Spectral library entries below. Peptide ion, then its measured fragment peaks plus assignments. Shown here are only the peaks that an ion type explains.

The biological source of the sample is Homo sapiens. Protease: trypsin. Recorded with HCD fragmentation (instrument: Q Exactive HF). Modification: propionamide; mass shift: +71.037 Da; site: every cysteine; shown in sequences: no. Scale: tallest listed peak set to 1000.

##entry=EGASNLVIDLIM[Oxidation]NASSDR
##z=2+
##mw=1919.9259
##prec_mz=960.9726
'175.12' '216' <y1+>
'202.08' '83' <int(SN)>
'228.13' '64' <int(NL)>
'258.11' '58' <b3+>
'315.17' '104' <int(SNL)>
'327.13' '80' <b4-H2O+>
'441.18' '154' <b5-H2O+>
'442.16' '164' <b5-NH3+>
'464.21' '115' <y4+>
'535.25' '86' <y5+>
'554.26' '450' <b6-H2O+>
'555.24' '287' <b6-NH3+>
'572.27' '198' <b6+>
'649.29' '171' <y6+>
'653.32' '124' <b7-H2O+>
'654.31' '139' <b7-NH3+>
'671.34' '125' <b7+>
'796.33' '263' <y7+>
'845.41' '126' <y8-CH4SO+>
'909.41' '228' <y8+>
'958.50' '156' <y9-CH4SO+>
'1022.50' '244' <y9+>
'1073.52' '389' <y10-CH4SO+>
'1137.52' '687' <y10+>
'1186.61' '719' <y11-CH4SO+>
'1232.59' '64' <y11-H2O+>
'1250.61' '1000' <y11+>
'1285.67' '403' <y12-CH4SO+>
'1349.68' '660' <y12+>
'1398.77' '95' <y13-CH4SO+>
'1462.77' '125' <y13+>
'1576.81' '62' <y14+>
P(correct): 99%